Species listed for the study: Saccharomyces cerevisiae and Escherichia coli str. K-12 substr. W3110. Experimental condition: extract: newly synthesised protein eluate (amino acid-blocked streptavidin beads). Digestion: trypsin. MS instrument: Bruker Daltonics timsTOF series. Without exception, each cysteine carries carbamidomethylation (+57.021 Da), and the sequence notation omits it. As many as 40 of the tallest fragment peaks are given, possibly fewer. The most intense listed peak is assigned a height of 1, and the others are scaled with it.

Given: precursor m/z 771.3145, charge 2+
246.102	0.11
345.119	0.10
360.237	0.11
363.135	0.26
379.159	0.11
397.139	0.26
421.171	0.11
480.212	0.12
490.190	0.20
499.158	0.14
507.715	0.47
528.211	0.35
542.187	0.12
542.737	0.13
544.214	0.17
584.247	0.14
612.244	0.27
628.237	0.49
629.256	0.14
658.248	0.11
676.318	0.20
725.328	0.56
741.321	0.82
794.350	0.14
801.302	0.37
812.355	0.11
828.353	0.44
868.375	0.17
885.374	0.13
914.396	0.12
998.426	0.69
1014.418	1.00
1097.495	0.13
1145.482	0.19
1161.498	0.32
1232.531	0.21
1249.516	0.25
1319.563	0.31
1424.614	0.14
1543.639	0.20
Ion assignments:
ion	m/z
y4-H2O	363.14
int. FSSG	379.16
int. SGEF	421.17
b9 2+	507.72
y5	528.21
b5	628.24
b6	741.32
y8	801.30
b7	828.35
b8	885.37
y9	914.40
b9	1014.42
b10-CH4SO	1097.50
b10	1161.50
Proposed peptide: HM[Oxidation]DDIISGEFSSGM 0.60; alternatively HMDDIISGEFSSGM[Oxidation] 0.30
Positional isomers that this scan does not fully resolve.